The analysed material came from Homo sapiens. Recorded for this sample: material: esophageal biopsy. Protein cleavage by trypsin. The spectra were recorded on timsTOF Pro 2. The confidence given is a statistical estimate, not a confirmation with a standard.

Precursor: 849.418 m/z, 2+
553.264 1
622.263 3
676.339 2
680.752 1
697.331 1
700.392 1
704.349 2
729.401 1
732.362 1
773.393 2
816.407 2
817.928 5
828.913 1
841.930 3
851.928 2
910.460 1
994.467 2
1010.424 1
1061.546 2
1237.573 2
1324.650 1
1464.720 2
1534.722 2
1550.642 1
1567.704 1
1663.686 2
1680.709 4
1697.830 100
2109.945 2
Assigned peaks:
y5	622.263
y8 +PFK	994.467
y10 +NE	1237.573
y12++ +IL	732.362
b6	704.349
y9-H2O++	553.264
Best candidate: YAILNEPFKGEM[Oxidation]NR
Assignment confidence: 90%
Chemical formula: C75H116N20O23S
Bonds covered: 4 of 13
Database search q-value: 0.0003
From protein: Chromodomain-helicase-DNA-binding protein 4 (CHD4, Q14839)
Measured neutral mass: 1696.821 Da
Order not shown by the fragments: Y1-A2, N5-E6, P7-K9, G10-R14